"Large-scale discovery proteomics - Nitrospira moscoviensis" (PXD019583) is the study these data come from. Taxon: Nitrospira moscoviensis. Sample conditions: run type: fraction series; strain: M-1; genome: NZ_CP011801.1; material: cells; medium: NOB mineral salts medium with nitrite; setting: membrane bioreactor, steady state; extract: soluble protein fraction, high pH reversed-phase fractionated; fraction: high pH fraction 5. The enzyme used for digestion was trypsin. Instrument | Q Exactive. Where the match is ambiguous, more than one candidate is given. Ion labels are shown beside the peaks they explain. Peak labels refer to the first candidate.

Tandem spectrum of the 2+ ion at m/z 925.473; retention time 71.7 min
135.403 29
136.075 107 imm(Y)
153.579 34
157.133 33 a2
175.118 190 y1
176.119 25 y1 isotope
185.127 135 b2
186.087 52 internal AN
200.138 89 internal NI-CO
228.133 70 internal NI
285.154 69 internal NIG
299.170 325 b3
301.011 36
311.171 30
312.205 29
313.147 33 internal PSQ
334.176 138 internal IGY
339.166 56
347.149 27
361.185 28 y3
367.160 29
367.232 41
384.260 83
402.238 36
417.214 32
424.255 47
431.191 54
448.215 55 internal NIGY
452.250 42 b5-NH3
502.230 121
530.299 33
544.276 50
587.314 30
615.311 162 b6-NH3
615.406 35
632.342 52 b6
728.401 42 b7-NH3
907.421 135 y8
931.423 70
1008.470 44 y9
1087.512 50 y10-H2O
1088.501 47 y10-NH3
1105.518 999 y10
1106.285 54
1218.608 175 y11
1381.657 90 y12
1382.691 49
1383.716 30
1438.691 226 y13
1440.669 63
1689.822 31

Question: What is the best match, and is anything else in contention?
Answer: LANIGYLPTPSQAYADR
Confidence in the match: 99%
Competing matches: none in contention

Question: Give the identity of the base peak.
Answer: Peak m/z 1105.518 -> y10: the last 10 residues (PTPSQAYADR), charge 1+.

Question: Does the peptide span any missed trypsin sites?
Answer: Zero missed sites.